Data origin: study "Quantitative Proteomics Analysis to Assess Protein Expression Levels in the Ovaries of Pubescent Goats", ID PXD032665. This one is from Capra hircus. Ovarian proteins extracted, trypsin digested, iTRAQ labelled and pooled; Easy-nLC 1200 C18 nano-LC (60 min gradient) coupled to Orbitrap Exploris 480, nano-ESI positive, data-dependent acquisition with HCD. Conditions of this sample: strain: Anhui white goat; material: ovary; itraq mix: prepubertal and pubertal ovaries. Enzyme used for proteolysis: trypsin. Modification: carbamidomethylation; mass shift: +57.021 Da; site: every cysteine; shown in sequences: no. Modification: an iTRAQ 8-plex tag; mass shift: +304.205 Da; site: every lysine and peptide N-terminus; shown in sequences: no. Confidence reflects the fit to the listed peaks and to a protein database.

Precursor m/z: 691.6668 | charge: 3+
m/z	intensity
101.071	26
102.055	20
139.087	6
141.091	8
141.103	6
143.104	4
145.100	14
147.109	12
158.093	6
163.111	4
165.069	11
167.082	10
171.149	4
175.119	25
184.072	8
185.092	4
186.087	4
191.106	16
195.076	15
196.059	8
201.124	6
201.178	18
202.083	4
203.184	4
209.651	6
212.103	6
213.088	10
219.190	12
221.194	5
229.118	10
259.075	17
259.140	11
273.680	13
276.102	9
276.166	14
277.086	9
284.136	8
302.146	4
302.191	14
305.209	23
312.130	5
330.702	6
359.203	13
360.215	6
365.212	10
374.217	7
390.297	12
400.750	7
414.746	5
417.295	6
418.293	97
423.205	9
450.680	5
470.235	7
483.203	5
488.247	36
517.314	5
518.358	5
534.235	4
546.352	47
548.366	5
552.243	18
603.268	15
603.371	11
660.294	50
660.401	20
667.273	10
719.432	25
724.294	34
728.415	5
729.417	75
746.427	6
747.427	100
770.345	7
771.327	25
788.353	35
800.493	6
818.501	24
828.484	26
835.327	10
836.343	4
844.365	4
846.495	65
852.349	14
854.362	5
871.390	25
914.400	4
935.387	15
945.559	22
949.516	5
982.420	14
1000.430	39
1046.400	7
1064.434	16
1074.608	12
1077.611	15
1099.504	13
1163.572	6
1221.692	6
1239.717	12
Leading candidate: IQGGSVVEM(ox)QGDEM(ox)TR
Match confidence: high
Mods: oxidation on M9 and oxidation on M14
Monoisotopic mass: 2071.9821 Da
Mass error: -1.7 ppm
Cleavages seen: 15 of 15
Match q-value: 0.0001
Precursor neutral mass: 2071.979 Da
Order not fixed by the main ion series: none
Identified fragments: y1 at 175.119, y2 at 276.166, y3 at 423.205, y3^2+ at 212.103, y4 at 552.243, y5 at 667.273, y6 at 724.294, y7 at 852.349, b1 at 418.293, b2 at 546.352, b3 at 603.371, b4 at 660.401, b5 at 747.427, b6 at 846.495, b7 at 945.559, b8 at 1074.608, y1-NH3 at 158.093, y2-NH3 at 259.140, y3-CH4SO at 359.203, y4-CH4SO at 488.247, y4-H2O at 534.235, y5-CH4SO at 603.268, y6-CH4SO at 660.294, y7-CH4SO at 788.353, y7-NH3 at 835.327, y8-CH4SO at 935.387, y9-CH4SO at 1064.434, b5-H2O at 729.417, b6-H2O at 828.484, a1 at 390.297, a2 at 518.358, a5 at 719.432, a6 at 818.501, int(GGS-H2O) at 184.072, int(QG) at 186.087, int(VE-CO) at 201.124, int(GGS) at 202.083, int(VE) at 229.118, int(EM(ox)-H2O) at 259.075, int(M(ox)Q) at 276.102, int(EM(ox)) at 277.086, imm(Q) at 101.071, imm(E) at 102.055